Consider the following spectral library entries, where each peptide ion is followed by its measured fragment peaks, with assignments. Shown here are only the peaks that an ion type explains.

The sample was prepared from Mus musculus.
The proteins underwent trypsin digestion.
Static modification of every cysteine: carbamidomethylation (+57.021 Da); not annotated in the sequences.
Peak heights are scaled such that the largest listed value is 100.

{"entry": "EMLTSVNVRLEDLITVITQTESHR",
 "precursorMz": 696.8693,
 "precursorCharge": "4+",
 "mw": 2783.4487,
 "mz_values": [175.119,233.094,243.080,261.089,346.176,356.163,399.210,429.707,457.210,486.248,528.252,586.306,629.299,757.358,770.751,804.435,858.406,971.489,1070.563,1171.606],
 "intensity_values": [12,69,10,45,17,13,14,13,16,12,15,10,35,35,14,10,100,63,21,30],
 "annotation": ["y(1)","a(2)","b(2)-H2O","b(2)","a(3)","b(3)-H2O","y(3)","y(7)++","b(4)-H2O","y(8)++","y(4)","y(10)++","y(5)","y(6)","y(20)+++","y(21)+++","y(7)","y(8)","y(9)","y(10)"]}
Reliability: 99%